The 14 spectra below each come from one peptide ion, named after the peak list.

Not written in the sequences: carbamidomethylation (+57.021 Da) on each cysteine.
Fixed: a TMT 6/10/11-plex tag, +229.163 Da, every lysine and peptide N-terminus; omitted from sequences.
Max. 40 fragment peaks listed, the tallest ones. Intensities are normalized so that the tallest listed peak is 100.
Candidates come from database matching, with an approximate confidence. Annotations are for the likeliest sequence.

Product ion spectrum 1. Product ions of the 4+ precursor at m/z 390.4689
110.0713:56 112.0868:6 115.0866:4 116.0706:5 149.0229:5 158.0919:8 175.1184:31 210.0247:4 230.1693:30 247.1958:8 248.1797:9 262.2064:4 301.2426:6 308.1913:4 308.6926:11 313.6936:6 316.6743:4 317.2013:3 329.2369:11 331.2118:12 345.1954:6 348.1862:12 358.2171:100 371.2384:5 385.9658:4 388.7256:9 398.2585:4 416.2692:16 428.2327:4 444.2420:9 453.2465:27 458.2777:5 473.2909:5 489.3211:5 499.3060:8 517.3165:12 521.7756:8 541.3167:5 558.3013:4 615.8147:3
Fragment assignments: 175.12 = y1, 331.21 = y3++, 388.73 = y4++, 453.25 = y5++, 521.78 = y6++, 348.19 = y6+++, 615.81 = y8++, 329.24 = b1, 416.27 = b2, 517.32 = b3, 158.09 = y1-NH3, 444.24 = y5-H2O++, 398.26 = b2-H2O, 499.31 = b3-H2O, 301.24 = a1, 489.32 = a3, 385.97 = prec-H2O++++, 473.29 = int DK, 110.07 = imm(H), 112.09 = imm(R-NH3), 230.17 = whole tag
Potential peptides:
#1 VSTHEDKER (confident, 99%)
Molecular formula: C60[13C]8H113N17[15N]2O22
Bonds covered: 7 of 8
Order not fixed by the main ion series: K7-E8

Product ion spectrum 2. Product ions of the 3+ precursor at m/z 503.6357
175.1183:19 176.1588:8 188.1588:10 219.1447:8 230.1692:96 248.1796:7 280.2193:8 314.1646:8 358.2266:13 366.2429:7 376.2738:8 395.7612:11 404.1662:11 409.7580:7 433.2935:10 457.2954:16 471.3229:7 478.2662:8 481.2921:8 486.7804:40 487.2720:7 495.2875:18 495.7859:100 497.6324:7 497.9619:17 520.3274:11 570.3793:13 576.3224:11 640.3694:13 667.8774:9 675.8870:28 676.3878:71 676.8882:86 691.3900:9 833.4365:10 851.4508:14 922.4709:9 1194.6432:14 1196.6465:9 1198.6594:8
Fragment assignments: 376.27 = y1, 433.29 = y2, 520.33 = y3, 691.39 = y5, 922.47 = y8, 366.24 = b3++, 409.76 = b4++, 495.29 = b6++, 486.78 = b6-NH3++, 497.63 = prec-H2O+++, 497.96 = prec-NH3+++, 230.17 = whole tag
Potential peptides:
#1 KSGSGNSGK (confident, 99%)
Molecular formula: C55[13C]12H116N15[15N]3O20
Bonds covered: 6 of 8
Order not fixed by the main ion series: S2-G3, G5-N6

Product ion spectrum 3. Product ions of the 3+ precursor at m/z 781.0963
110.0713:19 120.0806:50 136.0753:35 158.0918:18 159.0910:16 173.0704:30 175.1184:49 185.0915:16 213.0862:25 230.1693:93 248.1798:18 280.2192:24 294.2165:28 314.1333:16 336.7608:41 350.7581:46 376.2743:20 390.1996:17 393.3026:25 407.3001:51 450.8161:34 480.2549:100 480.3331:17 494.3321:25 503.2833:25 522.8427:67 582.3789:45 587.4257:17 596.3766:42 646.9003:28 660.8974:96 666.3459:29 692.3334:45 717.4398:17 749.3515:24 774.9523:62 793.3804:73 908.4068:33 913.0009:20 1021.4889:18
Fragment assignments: 175.12 = y1, 480.25 = y4, 692.33 = y6, 793.38 = y7, 908.41 = y8, 1021.49 = y9, 587.43 = b1, 294.22 = b1++, 350.76 = b2++, 407.30 = b3++, 450.82 = b4++, 494.33 = b5++, 522.84 = b6++, 596.38 = b7++, 660.90 = b8++, 717.44 = b9++, 774.95 = b10++, 158.09 = y1-NH3, 185.09 = int PD-CO, 213.09 = int PD, 314.13 = int DTP, 390.20 = int FEI, 120.08 = imm(F), 230.17 = whole tag
Potential peptides:
#1 KLLSSGFEIDTPDTFGR (confident, 99%)
Molecular formula: C100[13C]8H171N23[15N]2O32
Bonds covered: 13 of 16
Order not fixed by the main ion series: P12-D13, T14-G16

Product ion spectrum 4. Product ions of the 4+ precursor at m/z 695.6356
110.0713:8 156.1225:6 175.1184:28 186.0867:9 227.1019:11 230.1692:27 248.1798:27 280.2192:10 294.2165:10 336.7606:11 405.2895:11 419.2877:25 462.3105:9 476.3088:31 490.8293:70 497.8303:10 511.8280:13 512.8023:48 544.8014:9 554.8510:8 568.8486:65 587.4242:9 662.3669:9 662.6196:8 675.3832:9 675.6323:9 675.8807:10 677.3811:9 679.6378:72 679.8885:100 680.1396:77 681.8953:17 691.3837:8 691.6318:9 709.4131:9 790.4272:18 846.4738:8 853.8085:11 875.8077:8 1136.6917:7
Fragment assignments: 175.12 = y1, 790.43 = y6, 544.80 = y9++, 587.42 = b1, 294.22 = b1++, 419.29 = b3++, 476.31 = b4++, 511.83 = b5++, 1136.69 = b6, 568.85 = b6++, 681.90 = b8++, 846.47 = b11++, 512.80 = y9-CH4SO++, 679.64 = prec-CH4SO++++, 691.38 = prec-NH3++++, 110.07 = imm(H), 230.17 = whole tag, 679.89 = prec-CH4SO++++ M+1, 680.14 = prec-CH4SO++++ M+2, 691.63 = prec-NH3++++ M+1
Potential peptides:
#1 KIHNANPELTDGQIQAM[Oxidation]LRR (confident, 99%)
Molecular formula: C113[13C]8H205N35[15N]2O35S
Bonds covered: 9 of 19
Order not fixed by the main ion series: I2-H3, P7-E8, L9-D11, G12-I14, Q15-R19

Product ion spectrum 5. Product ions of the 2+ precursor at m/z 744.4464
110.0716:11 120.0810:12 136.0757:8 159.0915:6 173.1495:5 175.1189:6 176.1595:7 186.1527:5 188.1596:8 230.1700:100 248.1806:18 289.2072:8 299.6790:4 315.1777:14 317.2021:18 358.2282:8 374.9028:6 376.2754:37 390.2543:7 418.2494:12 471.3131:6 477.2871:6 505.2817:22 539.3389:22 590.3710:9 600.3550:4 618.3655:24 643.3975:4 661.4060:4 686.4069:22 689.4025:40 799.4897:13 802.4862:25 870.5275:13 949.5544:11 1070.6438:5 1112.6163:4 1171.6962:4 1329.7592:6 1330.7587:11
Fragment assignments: 376.28 = y1, 539.34 = y2, 686.41 = y3, 799.49 = y4, 870.53 = y5, 1070.64 = y7, 1171.70 = y8, 317.20 = b1, 418.25 = b2, 505.28 = b3, 618.37 = b4, 689.40 = b5, 802.49 = b6, 949.55 = b7, 1112.62 = b8, 600.36 = b4-H2O, 289.21 = a1, 390.25 = a2, 477.29 = a3, 590.37 = a4, 661.41 = a5, 120.08 = imm(F), 136.08 = imm(Y), 230.17 = whole tag
Potential peptides:
#1 STSLALFYK (confident, 99%)
Molecular formula: C65[13C]8H116N12[15N]2O18
Bonds covered: 8 of 8
Order not fixed by the main ion series: none

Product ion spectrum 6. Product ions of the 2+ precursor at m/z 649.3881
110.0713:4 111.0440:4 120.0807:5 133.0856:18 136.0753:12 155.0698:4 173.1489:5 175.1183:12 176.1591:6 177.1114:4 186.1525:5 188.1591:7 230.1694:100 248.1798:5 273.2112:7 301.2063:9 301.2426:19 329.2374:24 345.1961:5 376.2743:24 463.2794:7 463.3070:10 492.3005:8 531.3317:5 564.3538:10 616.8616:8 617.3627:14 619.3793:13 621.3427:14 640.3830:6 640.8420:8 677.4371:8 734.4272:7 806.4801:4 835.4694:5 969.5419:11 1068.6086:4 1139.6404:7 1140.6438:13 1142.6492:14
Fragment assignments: 376.27 = y1, 463.31 = y2, 564.35 = y3, 677.44 = y4, 806.48 = y5, 969.54 = y6, 329.24 = b1, 492.30 = b2, 621.34 = b3, 734.43 = b4, 835.47 = b5, 301.24 = a1, 640.38 = prec-H2O++, 136.08 = imm(Y), 230.17 = whole tag
Potential peptides:
#1 VYELTSK (confident, 99%)
Molecular formula: C54[13C]8H102N10[15N]2O17
Bonds covered: 6 of 6
Order not fixed by the main ion series: none

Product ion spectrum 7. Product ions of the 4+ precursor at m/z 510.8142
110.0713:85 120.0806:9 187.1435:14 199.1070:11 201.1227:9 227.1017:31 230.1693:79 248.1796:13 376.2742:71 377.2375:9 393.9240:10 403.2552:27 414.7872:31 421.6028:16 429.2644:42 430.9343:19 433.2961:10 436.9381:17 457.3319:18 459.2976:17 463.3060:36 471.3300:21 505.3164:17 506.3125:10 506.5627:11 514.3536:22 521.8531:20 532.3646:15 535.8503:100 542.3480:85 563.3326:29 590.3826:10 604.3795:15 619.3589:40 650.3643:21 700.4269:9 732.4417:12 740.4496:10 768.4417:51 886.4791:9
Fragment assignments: 376.27 = y1, 505.32 = y2, 619.36 = y3, 732.44 = y4, 414.79 = b3++, 471.33 = b4++, 535.85 = b5++, 604.38 = b6++, 403.26 = b6+++, 436.94 = b7+++, 506.31 = prec-H2O++++, 506.56 = prec-NH3++++, 110.07 = imm(H), 230.17 = whole tag
Potential peptides:
#1 LKQIEHTLNEK (confident, 99%)
Molecular formula: C83[13C]12H161N20[15N]3O25
Bonds covered: 8 of 10
Order not fixed by the main ion series: L1-Q3

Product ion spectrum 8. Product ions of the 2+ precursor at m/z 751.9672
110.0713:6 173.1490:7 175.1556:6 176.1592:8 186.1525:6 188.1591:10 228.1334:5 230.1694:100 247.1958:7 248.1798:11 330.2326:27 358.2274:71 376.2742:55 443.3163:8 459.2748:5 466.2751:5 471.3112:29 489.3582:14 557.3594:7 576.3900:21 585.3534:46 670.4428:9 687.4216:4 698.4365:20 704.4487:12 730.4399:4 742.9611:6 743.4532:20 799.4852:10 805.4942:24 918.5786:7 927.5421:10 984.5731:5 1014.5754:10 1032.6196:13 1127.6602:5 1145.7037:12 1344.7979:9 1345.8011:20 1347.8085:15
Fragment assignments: 376.27 = y1, 489.36 = y2, 576.39 = y3, 704.45 = y4, 805.49 = y5, 918.58 = y6, 1032.62 = y7, 1145.70 = y8, 358.23 = b1, 471.31 = b2, 585.35 = b3, 698.44 = b4, 799.49 = b5, 927.54 = b6, 1014.58 = b7, 1127.66 = b8, 687.42 = y4-NH3, 330.23 = a1, 443.32 = a2, 557.36 = a3, 670.44 = a4, 742.96 = prec-H2O++, 743.45 = prec-NH3++, 228.13 = int LN, 230.17 = whole tag
Potential peptides:
#1 QLNITQSIK (confident, 99%)
Molecular formula: C61[13C]8H121N15[15N]2O19
Bonds covered: 8 of 8
Order not fixed by the main ion series: none

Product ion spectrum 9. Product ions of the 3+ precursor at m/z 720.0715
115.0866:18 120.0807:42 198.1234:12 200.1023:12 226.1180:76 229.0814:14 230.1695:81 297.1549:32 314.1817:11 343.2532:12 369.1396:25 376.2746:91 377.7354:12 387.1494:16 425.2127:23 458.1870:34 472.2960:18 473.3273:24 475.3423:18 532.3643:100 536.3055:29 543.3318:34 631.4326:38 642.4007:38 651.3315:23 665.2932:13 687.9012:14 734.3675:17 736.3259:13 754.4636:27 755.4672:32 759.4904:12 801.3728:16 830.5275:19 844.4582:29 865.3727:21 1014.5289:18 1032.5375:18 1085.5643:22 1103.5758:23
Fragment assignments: 376.27 = y1, 475.34 = y2, 532.36 = y3, 631.43 = y4, 759.49 = y5, 830.53 = y6, 343.25 = b1, 472.30 = b2, 543.33 = b3, 642.40 = b4, 844.46 = b6, 1032.54 = b8, 1103.58 = b9, 1014.53 = b8-H2O, 1085.56 = b9-H2O, 198.12 = int PQ-CO, 200.10 = int QA, 226.12 = int PQ, 297.15 = int APQ, 425.21 = int PQAQ, 230.17 = whole tag
Potential peptides:
#1 IEAVSDTSAPQAQVGVK (confident, 99%)
Molecular formula: C88[13C]8H162N22[15N]2O31
Bonds covered: 13 of 16
Order not fixed by the main ion series: S5-D6, T7-S8, P10-Q11

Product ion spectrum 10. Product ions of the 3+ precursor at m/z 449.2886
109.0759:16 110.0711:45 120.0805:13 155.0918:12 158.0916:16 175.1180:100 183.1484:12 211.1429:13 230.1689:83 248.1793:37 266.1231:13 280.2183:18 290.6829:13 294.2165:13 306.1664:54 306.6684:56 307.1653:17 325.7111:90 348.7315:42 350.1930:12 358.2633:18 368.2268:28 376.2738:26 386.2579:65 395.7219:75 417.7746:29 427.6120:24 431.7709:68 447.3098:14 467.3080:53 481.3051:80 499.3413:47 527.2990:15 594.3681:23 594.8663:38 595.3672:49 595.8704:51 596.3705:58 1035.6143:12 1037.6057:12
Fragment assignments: 175.12 = y1, 294.22 = b1++, 431.77 = b4++, 481.31 = b5++, 158.09 = y1-NH3, 368.23 = y3-NH3, 230.17 = whole tag
Potential peptides:
#1 KTSSVPLR (confident, 98%)
Molecular formula: C54[13C]8H110N14[15N]2O16
Bonds covered: 4 of 7
Order not fixed by the main ion series: T2-S4, P6-L7

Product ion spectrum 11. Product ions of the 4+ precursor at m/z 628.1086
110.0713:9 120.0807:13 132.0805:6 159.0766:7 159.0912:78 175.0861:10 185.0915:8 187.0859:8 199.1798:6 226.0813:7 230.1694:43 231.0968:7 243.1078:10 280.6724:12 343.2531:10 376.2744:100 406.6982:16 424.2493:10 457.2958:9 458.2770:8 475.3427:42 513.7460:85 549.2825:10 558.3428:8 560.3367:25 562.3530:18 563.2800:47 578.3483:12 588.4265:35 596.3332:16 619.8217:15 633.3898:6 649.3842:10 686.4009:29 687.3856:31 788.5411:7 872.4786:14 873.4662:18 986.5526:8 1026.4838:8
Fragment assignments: 376.27 = y1, 475.34 = y2, 588.43 = y3, 788.54 = y5, 424.25 = b2, 406.70 = b5++, 1026.48 = b7, 513.75 = b7++, 563.28 = b8++, 619.82 = b9++, 159.08 = int AS, 243.11 = int NQ, 110.07 = imm(H), 230.17 = whole tag
Potential peptides:
#1 GHVECVDVLINQGASILVK (confident, 99%)
Molecular formula: C105[13C]8H191N27[15N]2O32S
Bonds covered: 9 of 18
Order not fixed by the main ion series: G1-H2, V3-C5, V6-D7, I10-A14, S15-I16

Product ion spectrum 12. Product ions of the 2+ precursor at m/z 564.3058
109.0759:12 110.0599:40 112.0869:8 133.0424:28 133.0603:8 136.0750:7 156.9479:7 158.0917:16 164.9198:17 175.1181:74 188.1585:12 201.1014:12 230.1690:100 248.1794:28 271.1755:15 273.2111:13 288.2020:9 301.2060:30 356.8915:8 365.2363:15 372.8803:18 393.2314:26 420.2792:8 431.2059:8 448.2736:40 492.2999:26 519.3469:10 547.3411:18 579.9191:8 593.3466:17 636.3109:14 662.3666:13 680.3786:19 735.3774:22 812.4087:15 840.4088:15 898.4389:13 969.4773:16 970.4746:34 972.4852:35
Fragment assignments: 175.12 = y1, 288.20 = y2, 636.31 = y5, 735.38 = y6, 393.23 = b1, 492.30 = b2, 593.35 = b3, 680.38 = b4, 840.41 = b5, 158.09 = y1-NH3, 271.18 = y2-NH3, 431.21 = y3-NH3, 662.37 = b4-H2O, 365.24 = a1, 812.41 = a5, 112.09 = imm(R-NH3), 133.04 = imm(C(cam)), 136.08 = imm(Y), 230.17 = whole tag
Potential peptides:
#1 YVTSCLR (confident, 99%)
Molecular formula: C46[13C]4H83N12[15N]O14S
Bonds covered: 6 of 6
Order not fixed by the main ion series: none

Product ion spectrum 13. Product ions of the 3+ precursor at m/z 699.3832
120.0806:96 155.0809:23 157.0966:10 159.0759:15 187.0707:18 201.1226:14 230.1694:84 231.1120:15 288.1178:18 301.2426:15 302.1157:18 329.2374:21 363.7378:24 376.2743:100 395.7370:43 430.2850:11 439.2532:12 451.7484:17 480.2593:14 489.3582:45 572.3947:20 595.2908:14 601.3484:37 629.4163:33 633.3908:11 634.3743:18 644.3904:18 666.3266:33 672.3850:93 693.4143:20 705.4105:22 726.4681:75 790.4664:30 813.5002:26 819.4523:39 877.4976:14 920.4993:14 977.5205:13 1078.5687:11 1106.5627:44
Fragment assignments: 376.27 = y1, 489.36 = y2, 693.41 = y4, 790.47 = y5, 395.74 = y5++, 877.50 = y6, 439.25 = y6++, 329.24 = b1, 430.29 = b2, 601.35 = b4, 672.39 = b5, 819.45 = b6, 920.50 = b7, 977.52 = b8, 1106.56 = b9, 572.39 = y3-CH4SO, 629.42 = y4-CH4SO, 726.47 = y5-CH4SO, 363.74 = y5-CH4SO++, 813.50 = y6-CH4SO, 301.24 = a1, 644.39 = a5, 1078.57 = a9, 155.08 = int PG, 159.08 = int TG, 187.07 = int GE, 201.12 = int IS, 288.12 = int TGE, 302.12 = int PGM[Oxidation], 120.08 = imm(F), 230.17 = whole tag
Potential peptides:
#1 VTNGAFTGEISPGM[Oxidation]IK (confident, 99%)
Molecular formula: C87[13C]8H156N20[15N]2O28S
Bonds covered: 13 of 15
Order not fixed by the main ion series: N3-G4, G13-M14

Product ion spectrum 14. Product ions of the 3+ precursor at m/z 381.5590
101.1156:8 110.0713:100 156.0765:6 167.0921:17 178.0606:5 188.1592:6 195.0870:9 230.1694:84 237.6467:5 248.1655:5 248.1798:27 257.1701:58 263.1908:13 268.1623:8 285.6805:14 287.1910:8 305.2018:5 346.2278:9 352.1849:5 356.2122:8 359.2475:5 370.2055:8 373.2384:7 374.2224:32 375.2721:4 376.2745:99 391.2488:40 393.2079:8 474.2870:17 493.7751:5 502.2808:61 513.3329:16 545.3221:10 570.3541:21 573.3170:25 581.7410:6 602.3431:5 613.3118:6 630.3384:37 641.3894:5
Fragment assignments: 376.27 = y1, 513.33 = y2, 257.17 = y2++, 570.35 = y3, 285.68 = y3++, 641.39 = y4, 287.19 = b1, 374.22 = b2, 502.28 = b3, 573.32 = b4, 630.34 = b5, 359.25 = y1-NH3, 356.21 = b2-H2O, 613.31 = b5-NH3, 346.23 = a2, 474.29 = a3, 545.32 = a4, 602.34 = a5, 167.09 = int GH-CO, 195.09 = int GH, 110.07 = imm(H), 230.17 = whole tag
Potential peptides:
#1 GSQAGHK (confident, 99%)
Molecular formula: C43[13C]8H85N13[15N]2O14
Bonds covered: 6 of 6
Order not fixed by the main ion series: none

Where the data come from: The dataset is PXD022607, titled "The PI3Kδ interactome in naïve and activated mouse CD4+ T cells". Origin (species): Mus musculus. Sample details: material: CD4+ T cell blasts; extract: streptavidin affinity purification; mixed: p110δ-AviTag vs control pull-down, unstimulated vs TCR-stimulated. For digestion, trypsin was used. Run on Q Exactive Plus, fragmented with HCD.